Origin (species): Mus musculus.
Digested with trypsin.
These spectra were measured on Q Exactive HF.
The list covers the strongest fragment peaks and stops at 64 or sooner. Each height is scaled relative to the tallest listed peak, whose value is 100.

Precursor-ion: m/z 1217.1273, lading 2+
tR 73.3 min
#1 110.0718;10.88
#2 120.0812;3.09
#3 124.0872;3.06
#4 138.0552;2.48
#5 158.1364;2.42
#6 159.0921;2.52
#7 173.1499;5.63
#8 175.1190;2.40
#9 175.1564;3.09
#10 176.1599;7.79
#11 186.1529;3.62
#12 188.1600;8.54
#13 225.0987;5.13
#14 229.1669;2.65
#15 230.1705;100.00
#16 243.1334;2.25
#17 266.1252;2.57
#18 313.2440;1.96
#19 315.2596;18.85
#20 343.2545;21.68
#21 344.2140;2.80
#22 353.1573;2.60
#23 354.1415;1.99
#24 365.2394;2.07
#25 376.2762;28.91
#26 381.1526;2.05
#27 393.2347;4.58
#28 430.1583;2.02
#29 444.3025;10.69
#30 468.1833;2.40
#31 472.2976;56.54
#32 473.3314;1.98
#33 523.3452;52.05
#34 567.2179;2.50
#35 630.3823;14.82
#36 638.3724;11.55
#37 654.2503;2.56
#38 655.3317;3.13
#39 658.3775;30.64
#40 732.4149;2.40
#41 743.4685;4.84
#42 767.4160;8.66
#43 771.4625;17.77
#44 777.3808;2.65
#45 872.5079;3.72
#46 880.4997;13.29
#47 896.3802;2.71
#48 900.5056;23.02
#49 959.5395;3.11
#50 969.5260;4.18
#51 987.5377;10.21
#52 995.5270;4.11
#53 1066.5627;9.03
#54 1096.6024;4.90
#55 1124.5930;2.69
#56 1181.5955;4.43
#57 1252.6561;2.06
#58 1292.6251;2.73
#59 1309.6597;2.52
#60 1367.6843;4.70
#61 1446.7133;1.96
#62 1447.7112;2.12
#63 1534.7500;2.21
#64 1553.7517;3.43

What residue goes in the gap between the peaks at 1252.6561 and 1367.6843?
Delta = 115.0282; match: aspartate (D) (residue mass 115.0269).

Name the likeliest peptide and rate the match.
[TMT6plex]-IEWLESHQDADIEDFK[TMT6plex] (99%)

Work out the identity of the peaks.
m/z 376.2762: y(1)
m/z 523.3452: y(2)
m/z 638.3724: y(3)
m/z 767.4160: y(4)
m/z 880.4997: y(5)
m/z 995.5270: y(6)
m/z 1066.5627: y(7)
m/z 1181.5955: y(8)
m/z 1309.6597: y(9)
m/z 655.3317: y(9)^2
m/z 1446.7133: y(10)
m/z 343.2545: b(1)
m/z 472.2976: b(2)
m/z 658.3775: b(3)
m/z 771.4625: b(4)
m/z 900.5056: b(5)
m/z 987.5377: b(6)
m/z 1124.5930: b(7)
m/z 1252.6561: b(8)
m/z 1367.6843: b(9)
m/z 1553.7517: b(11)
m/z 777.3808: b(11)^2
m/z 1292.6251: y(9)-NH3
m/z 969.5260: b(6)-H2O
m/z 315.2596: a(1)
m/z 444.3025: a(2)
m/z 630.3823: a(3)
m/z 743.4685: a(4)
m/z 872.5079: a(5)
m/z 959.5395: a(6)
m/z 1096.6024: a(7)
m/z 225.0987: int SH
m/z 243.1334: int LE
m/z 266.1252: int HQ
m/z 353.1573: int SHQ
m/z 354.1415: int ESH
m/z 381.1526: int HQD
m/z 430.1583: int QDAD
m/z 468.1833: int SHQD
m/z 110.0718: immonium H
m/z 120.0812: immonium F
m/z 159.0921: immonium W
m/z 230.1705: whole tag
m/z 1447.7112: y(10) 13C